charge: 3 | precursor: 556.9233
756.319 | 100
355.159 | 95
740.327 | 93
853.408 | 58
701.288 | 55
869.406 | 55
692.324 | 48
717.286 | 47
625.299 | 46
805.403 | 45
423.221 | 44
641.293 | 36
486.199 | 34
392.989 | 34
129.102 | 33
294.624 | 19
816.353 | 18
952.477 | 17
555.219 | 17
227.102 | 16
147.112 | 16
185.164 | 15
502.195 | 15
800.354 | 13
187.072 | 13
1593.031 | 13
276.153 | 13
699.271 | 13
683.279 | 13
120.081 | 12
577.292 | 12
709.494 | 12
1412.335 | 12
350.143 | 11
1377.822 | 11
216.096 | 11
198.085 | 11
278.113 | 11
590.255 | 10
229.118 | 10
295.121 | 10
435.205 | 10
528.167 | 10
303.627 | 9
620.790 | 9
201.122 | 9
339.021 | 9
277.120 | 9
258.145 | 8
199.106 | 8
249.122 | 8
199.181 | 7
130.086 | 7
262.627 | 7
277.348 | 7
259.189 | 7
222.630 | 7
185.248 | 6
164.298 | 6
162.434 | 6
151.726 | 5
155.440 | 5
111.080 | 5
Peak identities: 120.081 immonium F | 129.102 y1-H2O | 130.086 y1-NH3 | 147.112 y1 | 187.072 internal DA | 198.085 internal SQ-H2O | 199.106 a2 | 201.122 internal LD-CO | 216.096 internal SQ | 227.102 b2 | 229.118 internal LD | 258.145 y2-H2O | 276.153 y2 | 277.120 y4-NH3²⁺ | 355.159 b3 | 423.221 y3 | 435.205 y7²⁺ | 486.199 b4 | 555.219 b5-H2O | 577.292 y5-CH4SO | 641.293 y5 | 683.279 b6-H2O | 692.324 y6-CH4SO | 701.288 b6 | 756.319 y6 | 800.354 b7 | 805.403 y7-CH4SO | 869.406 y7
Assignment: PEQMSQVLDAM[+15.9949]FEK (prob. 60%); else PEQM[+15.9949]SQVLDAMFEK (prob. 35%)
Same sequence; the site is what is uncertain.
From protein: cAMP-dependent protein kinase type II-beta regulatory subunit (PRKAR2B, P31323)
Organism: Homo sapiens
Observed mass: 1667.748 Da

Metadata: The sample was taken from Homo sapiens. How were the ions fragmented? By HCD.